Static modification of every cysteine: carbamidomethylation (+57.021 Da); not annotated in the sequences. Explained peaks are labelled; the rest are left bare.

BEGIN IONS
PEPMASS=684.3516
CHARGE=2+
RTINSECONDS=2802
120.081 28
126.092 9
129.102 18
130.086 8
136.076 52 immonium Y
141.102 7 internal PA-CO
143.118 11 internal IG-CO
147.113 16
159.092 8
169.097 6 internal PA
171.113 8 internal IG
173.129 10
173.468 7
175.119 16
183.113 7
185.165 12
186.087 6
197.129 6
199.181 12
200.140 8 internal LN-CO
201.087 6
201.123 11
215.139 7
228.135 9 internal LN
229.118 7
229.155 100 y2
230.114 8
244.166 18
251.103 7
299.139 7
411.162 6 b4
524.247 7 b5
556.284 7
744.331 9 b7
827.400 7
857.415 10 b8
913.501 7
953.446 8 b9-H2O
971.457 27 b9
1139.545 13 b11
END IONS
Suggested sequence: ESGHIGYLNPAPL
Confidence in the match: 0.99
Could also be: nothing close
Mods: none
Monoisotopic mass: 1366.6881 Da
Error: +0.4 ppm
Matched intensity: 53%
Backbone bonds with an ion: 6 of 12
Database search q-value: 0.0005
Peptide ends: one end was not made by the enzyme

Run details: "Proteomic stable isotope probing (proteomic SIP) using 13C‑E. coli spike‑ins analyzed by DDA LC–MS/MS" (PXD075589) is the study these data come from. Benchmarking of proteomic stable isotope probing: peptides from E. coli grown with defined 13C enrichment (2%, 5%, 50%) were spiked into mouse fecal microbiome peptides at 10:1 or 100:1 ratios, in triplicate. The aim was to assess detection and atom% quantification of labeled peptides in a complex community background. Digestion was done with trypsin. Instrument: Orbitrap Fusion; fragmentation: HCD.